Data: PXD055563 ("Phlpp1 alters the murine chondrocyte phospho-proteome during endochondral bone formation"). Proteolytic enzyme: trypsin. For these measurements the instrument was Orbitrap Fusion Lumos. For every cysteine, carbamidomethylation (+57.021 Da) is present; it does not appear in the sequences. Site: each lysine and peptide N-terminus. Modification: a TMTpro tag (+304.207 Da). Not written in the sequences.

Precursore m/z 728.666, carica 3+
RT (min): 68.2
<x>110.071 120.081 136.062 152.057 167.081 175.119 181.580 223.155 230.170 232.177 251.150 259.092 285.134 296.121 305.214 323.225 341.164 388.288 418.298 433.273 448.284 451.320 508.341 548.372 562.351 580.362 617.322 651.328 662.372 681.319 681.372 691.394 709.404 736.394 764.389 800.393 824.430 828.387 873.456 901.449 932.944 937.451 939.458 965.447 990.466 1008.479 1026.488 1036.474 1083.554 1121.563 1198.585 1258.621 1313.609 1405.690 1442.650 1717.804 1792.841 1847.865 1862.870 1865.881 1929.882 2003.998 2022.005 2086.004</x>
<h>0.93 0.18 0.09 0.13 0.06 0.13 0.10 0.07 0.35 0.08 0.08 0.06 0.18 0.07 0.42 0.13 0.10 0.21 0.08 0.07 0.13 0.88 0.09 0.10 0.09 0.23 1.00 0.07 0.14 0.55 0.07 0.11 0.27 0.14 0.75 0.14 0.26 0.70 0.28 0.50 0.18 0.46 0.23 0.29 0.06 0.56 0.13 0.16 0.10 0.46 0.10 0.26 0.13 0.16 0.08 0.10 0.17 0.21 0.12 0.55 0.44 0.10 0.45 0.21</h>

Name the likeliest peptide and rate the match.
  M[+15.9949]NDFHIS[+79.9663]DDEEK (almost certain)

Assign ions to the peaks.
110.07 immonium H | 120.08 immonium F | 305.21 intact tag | 451.32 y1 | 562.35 y2-H2O | 580.36 y2 | 617.32 b3-CH4SO | 681.32 b3 | 691.39 y3-H2O | 709.40 y3 | 764.39 b4-CH4SO | 800.39 a4 | 824.43 y4 | 828.39 b4 | 901.45 b5-CH4SO | 937.45 a5 | 939.46 y5 | 965.45 b5 | 1008.48 y6-H3PO4 | 1121.56 y7-H3PO4 | 1258.62 y8-H3PO4 | 1405.69 y9-H3PO4

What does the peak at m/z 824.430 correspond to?
The peak at m/z 824.430 is assigned to y4, which represents the last 4 residues (DEEK), charge 1+.

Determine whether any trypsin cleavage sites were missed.
Count: 0.

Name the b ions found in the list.
b3, b4 and b5.